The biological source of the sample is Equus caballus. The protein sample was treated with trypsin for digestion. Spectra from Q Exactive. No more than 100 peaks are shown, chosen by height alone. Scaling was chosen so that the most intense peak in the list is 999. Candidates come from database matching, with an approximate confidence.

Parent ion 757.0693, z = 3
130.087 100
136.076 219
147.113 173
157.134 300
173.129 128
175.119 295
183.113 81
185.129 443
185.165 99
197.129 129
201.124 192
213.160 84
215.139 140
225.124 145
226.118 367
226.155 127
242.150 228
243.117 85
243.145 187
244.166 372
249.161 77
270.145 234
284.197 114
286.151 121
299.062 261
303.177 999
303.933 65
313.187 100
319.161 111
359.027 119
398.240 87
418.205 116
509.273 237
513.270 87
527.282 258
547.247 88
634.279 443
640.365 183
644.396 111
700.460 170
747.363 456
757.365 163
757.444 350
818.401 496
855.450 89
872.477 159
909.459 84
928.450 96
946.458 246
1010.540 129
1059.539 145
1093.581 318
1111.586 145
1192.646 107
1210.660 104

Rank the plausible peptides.
IAVIGHSFGGATVLQALSEDQR - confident

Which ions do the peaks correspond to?
- y2, 303.177
- y7, 818.401
- y6, 747.363
- y5, 634.279
- b2, 185.129
- b12-H2O, 1093.581
- a2, 157.134
- y1, 175.119
- y8, 946.458
- LQ internal, 242.150
- TV internal, 201.124
- y9, 1059.539
- b12, 1111.586
- b11, 1010.540
- TV-CO internal, 173.129
- y2-NH3, 286.151
- y3, 418.205
- b3, 284.197
- b13-H2O, 1192.646
- b13, 1210.660
- LQA internal, 313.187
- VI-CO internal, 185.165
- y8-H2O, 928.450
- y4, 547.247
- VI internal, 213.160
- TV-H2O internal, 183.113